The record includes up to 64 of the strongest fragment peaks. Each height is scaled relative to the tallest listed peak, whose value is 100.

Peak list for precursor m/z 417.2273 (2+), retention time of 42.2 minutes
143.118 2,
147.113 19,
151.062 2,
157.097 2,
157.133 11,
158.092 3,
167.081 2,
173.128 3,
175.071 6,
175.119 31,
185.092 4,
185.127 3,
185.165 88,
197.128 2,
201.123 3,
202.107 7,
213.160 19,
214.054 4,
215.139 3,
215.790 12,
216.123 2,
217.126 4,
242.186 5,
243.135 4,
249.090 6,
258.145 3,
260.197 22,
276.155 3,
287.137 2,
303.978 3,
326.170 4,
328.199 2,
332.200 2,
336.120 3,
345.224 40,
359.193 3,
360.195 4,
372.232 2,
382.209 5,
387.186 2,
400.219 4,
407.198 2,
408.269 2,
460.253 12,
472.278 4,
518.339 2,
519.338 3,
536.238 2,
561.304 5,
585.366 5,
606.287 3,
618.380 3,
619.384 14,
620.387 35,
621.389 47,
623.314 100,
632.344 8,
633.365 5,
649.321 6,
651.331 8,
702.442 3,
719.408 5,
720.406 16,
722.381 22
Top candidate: TM[Oxidation]LPDLK (0.65); ALIEMEK (0.15)
Different peptides fit this precursor.
What each peak is (best match):
  147.113 y1 +K
  260.197 y2 +L
  472.278 y4 +PD
  585.366 y5 +L
  249.090 b2 +TM[Oxidation]
  242.186 y2-H2O
  185.092 b2-CH4SO

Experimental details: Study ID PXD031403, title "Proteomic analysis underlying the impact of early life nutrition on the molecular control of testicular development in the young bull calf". The sample was taken from Bos taurus. The sample: material: testes parenchyma. Digestion enzyme: trypsin. Fragment spectra were generated by HCD and measured on Q Exactive.